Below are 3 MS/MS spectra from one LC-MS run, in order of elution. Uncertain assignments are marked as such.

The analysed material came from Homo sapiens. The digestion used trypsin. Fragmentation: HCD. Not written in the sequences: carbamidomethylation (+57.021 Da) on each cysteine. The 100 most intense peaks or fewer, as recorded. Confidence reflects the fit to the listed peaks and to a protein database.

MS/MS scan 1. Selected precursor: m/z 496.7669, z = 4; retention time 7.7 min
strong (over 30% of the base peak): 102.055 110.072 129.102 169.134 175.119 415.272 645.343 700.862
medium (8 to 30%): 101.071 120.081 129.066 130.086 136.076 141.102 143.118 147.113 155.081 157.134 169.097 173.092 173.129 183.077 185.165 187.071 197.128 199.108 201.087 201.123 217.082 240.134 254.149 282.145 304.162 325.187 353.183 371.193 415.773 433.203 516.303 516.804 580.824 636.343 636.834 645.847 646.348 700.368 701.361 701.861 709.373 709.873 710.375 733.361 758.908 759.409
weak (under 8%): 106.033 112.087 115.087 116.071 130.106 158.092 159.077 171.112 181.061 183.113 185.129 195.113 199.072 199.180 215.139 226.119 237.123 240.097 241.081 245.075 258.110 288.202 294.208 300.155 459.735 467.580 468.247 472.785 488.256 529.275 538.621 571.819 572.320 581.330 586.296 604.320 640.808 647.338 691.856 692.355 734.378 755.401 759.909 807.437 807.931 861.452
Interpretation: EAVAPVQEESDLEKKRR [secure]
Modified residues: none | Calculated mass: 1983.0385 Da
Assigned peaks:
  101.071 immonium Q
  102.055 a1
  112.087 immonium R-NH3
  158.092 y1-NH3
  173.092 a2
  175.119 y1
  183.077 b2-H2O
  201.087 b2
  282.145 b3-H2O
  294.208 y4++
  300.155 b3
  325.187 int(PVQ)
  353.183 b4-H2O
  371.193 b4
  415.272 y6++
  415.773 y6++ iso1
  468.247 b5
  472.785 y7++
  516.303 y8++
  516.804 y8++ iso1
  538.621 y13+++
  571.819 y9-H2O++
  572.320 y9-H2O++ iso1
  580.824 y9++
  581.330 y9++ iso1
  636.343 y10-H2O++
  636.834 y10-NH3++
  645.343 y10++
  645.847 y10++ iso1
  646.348 y10++ iso2
  700.368 y11-H2O++
  700.862 y11-NH3++
  701.361 y11-NH3++ iso1
  701.861 y11-NH3++ iso2
  709.373 y11++
  709.873 y11++ iso1
  710.375 y11++ iso2
  758.908 y12++
  759.409 y12++ iso1
  759.909 y12++ iso2
  807.437 y13++

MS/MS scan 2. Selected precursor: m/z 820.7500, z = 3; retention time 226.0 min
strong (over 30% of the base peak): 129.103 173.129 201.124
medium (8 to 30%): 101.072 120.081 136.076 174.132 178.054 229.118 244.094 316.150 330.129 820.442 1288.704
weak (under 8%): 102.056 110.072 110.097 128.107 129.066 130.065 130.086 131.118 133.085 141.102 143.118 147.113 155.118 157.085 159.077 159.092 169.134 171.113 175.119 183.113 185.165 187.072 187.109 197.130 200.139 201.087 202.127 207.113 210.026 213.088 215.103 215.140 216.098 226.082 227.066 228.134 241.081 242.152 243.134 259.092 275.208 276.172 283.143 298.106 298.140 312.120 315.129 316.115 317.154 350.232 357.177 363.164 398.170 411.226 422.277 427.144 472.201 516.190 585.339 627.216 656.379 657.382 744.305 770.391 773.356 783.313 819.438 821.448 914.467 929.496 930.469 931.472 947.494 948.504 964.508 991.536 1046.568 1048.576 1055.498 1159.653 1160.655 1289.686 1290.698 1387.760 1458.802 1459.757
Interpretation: TVDLQDAEEAVELVQYAYFKK via the M+1 peak [probable]
Modified residues: none | Calculated mass: 2458.2268 Da
Assigned peaks:
  101.072 immonium Q
  102.056 immonium E
  120.081 immonium F
  129.103 y1-H2O
  130.086 y1-NH3
  136.076 immonium Y
  143.118 int(AV-CO)
  147.113 y1
  159.077 int(DA-CO)
  171.113 int(AV)
  173.129 a2
  174.132 a2 iso1
  183.113 b2-H2O
  187.072 int(DA)
  187.109 int(VD-CO)
  200.139 int(VQ-CO)
  201.087 int(AE)
  201.124 b2
  202.127 b2 iso1
  215.103 int(VD)
  215.140 int(EL-CO)
  216.098 int(QD-CO)
  228.134 int(VQ)
  229.118 int(DL)
  241.081 int(EE-H2O)
  242.152 int(LQ)
  243.134 int(EL)
  244.094 int(QD)
  259.092 int(EE)
  275.208 y2
  276.172 int(FK)
  298.106 int(DAE-H2O)
  298.140 b3-H2O
  312.120 int(AEE-H2O)
  315.129 int(QDA)
  316.115 int(DAE)
  316.150 b3
  317.154 b3 iso1
  330.129 int(AEE)
  357.177 int(DLQ)
  363.164 int(QYA)
  398.170 int(YAY)
  411.226 b4-H2O
  422.277 y3
  472.201 int(DLQD)
  585.339 y4
  656.379 y5
  657.382 y5 iso1
  930.469 y7-NH3
  931.472 y7-NH3 iso1
  947.494 y7
  948.504 y7 iso1
  1046.568 y8
  1159.653 y9
  1160.655 y9 iso1
  1288.704 y10
  1387.760 y11
  1458.802 y12

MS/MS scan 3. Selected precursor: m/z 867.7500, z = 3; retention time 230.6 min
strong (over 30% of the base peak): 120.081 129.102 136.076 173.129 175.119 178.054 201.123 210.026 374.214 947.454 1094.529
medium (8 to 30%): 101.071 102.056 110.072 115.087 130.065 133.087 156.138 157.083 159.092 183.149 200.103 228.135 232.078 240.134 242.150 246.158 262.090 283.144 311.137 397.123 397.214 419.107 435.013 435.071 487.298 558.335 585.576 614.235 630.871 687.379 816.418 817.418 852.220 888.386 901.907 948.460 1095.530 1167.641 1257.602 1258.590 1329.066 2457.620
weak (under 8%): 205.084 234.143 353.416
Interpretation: SISDKQQWDAAIYFMEEALQAR via the M+1 peak [outside chance]; or SISDKQQ(+0.98)WDAAIYFMEEALQAR [outside chance]; or SISDKQ(+0.98)QWDAAIYFMEEALQAR [outside chance]
Assigned peaks for the first candidate:
  101.071 immonium Q
  102.056 immonium E
  120.081 immonium F
  136.076 immonium Y
  159.092 immonium W
  173.129 a2
  175.119 y1
  200.103 int(QA)
  201.123 b2
  242.150 int(LQ)
  246.158 y2
  283.144 int(YF-CO)
  311.137 int(YF)
  374.214 y3
  487.298 y4
  558.335 y5
  687.379 y6
  816.418 y7
  817.418 y7 iso1
  947.454 y8
  948.460 y8 iso1
  1094.529 y9
  1095.530 y9 iso1
  1257.602 y10